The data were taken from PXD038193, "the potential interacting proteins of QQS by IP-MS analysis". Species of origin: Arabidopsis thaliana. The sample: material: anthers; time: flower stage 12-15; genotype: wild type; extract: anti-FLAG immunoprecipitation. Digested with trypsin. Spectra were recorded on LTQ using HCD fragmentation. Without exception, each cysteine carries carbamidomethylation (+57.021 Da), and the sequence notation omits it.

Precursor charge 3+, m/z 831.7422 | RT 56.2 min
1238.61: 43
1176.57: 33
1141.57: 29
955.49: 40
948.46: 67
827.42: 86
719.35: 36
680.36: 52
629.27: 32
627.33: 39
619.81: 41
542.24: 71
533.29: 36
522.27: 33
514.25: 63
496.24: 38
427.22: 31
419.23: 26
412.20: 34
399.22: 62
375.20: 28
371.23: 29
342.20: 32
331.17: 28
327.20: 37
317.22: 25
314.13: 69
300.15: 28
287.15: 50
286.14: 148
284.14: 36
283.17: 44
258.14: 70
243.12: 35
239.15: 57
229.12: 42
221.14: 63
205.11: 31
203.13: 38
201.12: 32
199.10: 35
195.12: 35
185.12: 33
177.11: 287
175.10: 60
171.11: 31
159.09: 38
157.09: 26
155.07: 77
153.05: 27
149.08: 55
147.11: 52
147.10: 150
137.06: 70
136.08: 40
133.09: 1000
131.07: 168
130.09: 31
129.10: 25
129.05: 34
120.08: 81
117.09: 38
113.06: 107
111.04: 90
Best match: DGLLDLPTDIDSPWQFFSEAVK, near certain
PTMs: none; Elemental formula: C115H169N25O37; Calculated monoisotopic mass: 2492.2111 Da; Precursor mass error: -2.5 ppm; Matched intensity: 30%; Order not fixed by the main ion series: D1-L3, P7-S12, S18-E19, A20-V21
Interpreted peaks: 286.14 -> b(3) | 827.42 -> y(7) | 120.08 -> imm F | 542.24 -> internal PTDID | 258.14 -> a(3) | 314.13 -> internal PTD | 514.25 -> b(5) | 399.22 -> b(4) | 147.11 -> y(1) | 680.36 -> y(6) | 1238.61 -> y(10) | 619.81 -> y(10)^2+ | 955.49 -> y(8) | 627.33 -> b(6) | 159.09 -> imm W | 496.24 -> b(5)-18 | 533.29 -> y(5) | 412.20 -> internal PWQ | 342.20 -> internal LLD | 629.27 -> internal PTDIDS | 130.09 -> y(1)-17 | 427.22 -> internal DLPT | 1141.57 -> y(9) | 371.23 -> a(4) | 300.15 -> internal EAV | 129.10 -> y(1)-18 | 317.22 -> y(3)